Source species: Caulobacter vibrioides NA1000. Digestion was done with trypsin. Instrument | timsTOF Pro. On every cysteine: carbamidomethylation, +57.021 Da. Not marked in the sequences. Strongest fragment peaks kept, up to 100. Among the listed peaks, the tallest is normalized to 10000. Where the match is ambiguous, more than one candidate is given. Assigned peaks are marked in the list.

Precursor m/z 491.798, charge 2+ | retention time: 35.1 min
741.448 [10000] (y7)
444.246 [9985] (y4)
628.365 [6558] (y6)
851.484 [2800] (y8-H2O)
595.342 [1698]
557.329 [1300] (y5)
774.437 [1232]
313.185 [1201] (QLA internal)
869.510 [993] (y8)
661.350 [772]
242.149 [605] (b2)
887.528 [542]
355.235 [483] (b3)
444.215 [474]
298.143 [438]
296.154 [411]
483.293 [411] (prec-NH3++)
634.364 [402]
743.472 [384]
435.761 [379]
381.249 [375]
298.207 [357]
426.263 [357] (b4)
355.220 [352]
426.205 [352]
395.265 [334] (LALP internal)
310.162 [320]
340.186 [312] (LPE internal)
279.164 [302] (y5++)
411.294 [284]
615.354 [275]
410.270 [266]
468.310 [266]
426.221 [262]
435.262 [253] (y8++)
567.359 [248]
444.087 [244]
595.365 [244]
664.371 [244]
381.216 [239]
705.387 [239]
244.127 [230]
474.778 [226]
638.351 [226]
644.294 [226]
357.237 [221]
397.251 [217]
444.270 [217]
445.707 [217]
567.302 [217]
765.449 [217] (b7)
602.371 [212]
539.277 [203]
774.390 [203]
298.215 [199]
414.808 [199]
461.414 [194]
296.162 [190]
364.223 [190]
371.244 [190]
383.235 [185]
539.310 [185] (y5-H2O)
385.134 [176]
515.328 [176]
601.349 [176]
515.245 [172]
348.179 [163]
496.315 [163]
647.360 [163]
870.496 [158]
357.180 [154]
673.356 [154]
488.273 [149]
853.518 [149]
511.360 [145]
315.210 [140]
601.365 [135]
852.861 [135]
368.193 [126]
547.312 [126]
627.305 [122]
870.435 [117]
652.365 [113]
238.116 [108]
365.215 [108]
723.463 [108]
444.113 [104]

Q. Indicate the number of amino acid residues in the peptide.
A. 9 residues.

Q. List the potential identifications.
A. IQLALPEAK
Confidence: very high, 99%

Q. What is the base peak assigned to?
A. The signal at m/z 741.448 corresponds to y7, namely the last 7 residues (LALPEAK), charge 1+.

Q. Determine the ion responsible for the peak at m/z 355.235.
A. Ion b3 is the peak at m/z 355.235: the first 3 residues (IQL), charge 1+.